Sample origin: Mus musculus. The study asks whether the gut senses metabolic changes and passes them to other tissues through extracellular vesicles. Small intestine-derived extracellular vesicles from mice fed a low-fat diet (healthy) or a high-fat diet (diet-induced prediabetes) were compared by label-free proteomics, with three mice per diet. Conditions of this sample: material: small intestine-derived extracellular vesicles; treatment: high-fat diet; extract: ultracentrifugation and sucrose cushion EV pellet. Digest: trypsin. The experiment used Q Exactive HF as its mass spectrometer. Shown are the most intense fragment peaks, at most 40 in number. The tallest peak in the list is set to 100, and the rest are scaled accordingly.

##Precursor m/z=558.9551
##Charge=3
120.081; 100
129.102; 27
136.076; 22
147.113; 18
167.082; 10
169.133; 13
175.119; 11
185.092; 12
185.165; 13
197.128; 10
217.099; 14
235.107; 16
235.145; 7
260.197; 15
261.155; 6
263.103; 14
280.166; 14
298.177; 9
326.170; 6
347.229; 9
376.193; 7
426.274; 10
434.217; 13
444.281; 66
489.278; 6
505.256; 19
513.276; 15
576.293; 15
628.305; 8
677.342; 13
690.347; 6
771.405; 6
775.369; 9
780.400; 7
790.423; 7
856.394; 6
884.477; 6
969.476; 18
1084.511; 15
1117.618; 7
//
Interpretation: FDIQRDPLMDPSLK
Chance of being right: 0.99
Formula: C74H119N19O23S
Calculated mass: 1673.8447 Da
Precursor mass error: -0.7 ppm
Matched intensity: 59%
Observed mass: 1673.843 Da
Assignments:
147.113,y1
260.197,y2
347.229,y3
444.281,y4
690.347,y6
263.103,b2
775.369,b6
129.102,y1-H2O
426.274,y4-H2O
235.107,a2
167.082,int(PS-H2O)
185.092,int(PS)
280.166,int(PSL-H2O)
298.177,int(PSL)
326.170,int(DPL)
513.276,int(DIQR)
120.081,immonium F